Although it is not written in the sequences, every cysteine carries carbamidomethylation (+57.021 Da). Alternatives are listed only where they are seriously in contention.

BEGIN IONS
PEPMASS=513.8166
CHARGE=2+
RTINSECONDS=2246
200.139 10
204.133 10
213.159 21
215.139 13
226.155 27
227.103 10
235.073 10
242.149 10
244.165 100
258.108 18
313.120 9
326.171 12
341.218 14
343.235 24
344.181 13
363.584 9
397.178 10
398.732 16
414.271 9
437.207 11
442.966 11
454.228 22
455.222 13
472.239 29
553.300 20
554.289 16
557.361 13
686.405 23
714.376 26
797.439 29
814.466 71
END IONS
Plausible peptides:
- VIQETIVPK, confident, 99%
Mods: none
Molecular formula: C47H83N11O14
Calculated monoisotopic mass: 1025.6121 Da
Precursor error: +6.4 ppm
Share of listed intensity explained: 72%
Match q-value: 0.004
Protein match: Splicing factor 3A subunit 1 (SF3A1, Q15459)
Location: 136-144
Precursor neutral mass: 1025.619 Da
Fragment annotation: 213.159 [b2], 215.139 [TI internal], 226.155 [y2-H2O], 242.149 [IQ internal], 244.165 [y2], 258.108 [QE internal], 326.171 [ETI-H2O internal], 341.218 [b3], 343.235 [y3], 344.181 [ETI internal], 398.732 [y7-H2O++], 472.239 [IQET internal], 553.300 [b5-H2O], 557.361 [y5], 686.405 [y6], 797.439 [y7-NH3], 814.466 [y7]

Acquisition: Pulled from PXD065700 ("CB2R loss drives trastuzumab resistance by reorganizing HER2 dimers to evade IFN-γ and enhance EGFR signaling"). Material from Homo sapiens was analysed. HEK293T cells stably expressing HER2, HA-tagged CB2R, or both, and wild-type cells, were used in co-immunoprecipitation proteomics to find proteins that interact with each receptor alone or with the HER2-CB2R heterodimer. The work belongs to a study of how CB2R loss drives trastuzumab resistance in HER2+ breast cancer. The protein sample was treated with trypsin for digestion. Instrument: Q Exactive, HCD.